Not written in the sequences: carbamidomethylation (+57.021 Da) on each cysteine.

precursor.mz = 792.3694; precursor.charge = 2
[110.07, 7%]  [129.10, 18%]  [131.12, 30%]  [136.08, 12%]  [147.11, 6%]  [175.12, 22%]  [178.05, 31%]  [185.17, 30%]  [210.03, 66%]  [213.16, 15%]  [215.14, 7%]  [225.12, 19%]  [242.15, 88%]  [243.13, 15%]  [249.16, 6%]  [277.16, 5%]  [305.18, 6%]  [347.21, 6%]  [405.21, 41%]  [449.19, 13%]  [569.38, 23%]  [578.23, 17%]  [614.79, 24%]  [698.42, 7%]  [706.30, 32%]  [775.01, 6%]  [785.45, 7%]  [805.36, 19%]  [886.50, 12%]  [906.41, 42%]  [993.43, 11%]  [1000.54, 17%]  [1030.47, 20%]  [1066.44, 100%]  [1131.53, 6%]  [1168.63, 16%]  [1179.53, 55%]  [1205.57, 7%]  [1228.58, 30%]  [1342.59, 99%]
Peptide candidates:
#1 LQYLCTVQENCR	high
PTMs: only the fixed ones
Molecular formula: C65H106N20O22S2
Theoretical neutral mass: 1582.7232 Da
Error: +0.7 ppm
Backbone bonds with an ion: 9 of 11
Order not fixed by the main ion series: L1-Q2, N10-C11
Ions assigned:
m/z 175.12: y1 +R
m/z 449.19: y3 +NC
m/z 578.23: y4 +E
m/z 706.30: y5 +Q
m/z 805.36: y6 +V
m/z 906.41: y7 +T
m/z 1066.44: y8 +C
m/z 1179.53: y9 +L
m/z 1342.59: y10 +Y
m/z 242.15: b2 +LQ
m/z 405.21: b3 +Y
m/z 225.12: b2-NH3
m/z 249.16: internal-YL-CO
m/z 277.16: internal-YL
m/z 136.08: Imm-Y
Probable co-eluting peptide: VIAENKYGQSDPANTSEPILAR (3+, m/z 791.74): b2 213.16, y5 569.38, y6 698.42, y7 785.45, y8 886.50, y9 1000.54, y11 1168.63, b11 1205.57

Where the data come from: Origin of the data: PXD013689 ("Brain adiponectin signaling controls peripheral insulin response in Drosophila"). Origin (species): Drosophila melanogaster. Cleaved with trypsin. Acquired on Q Exactive.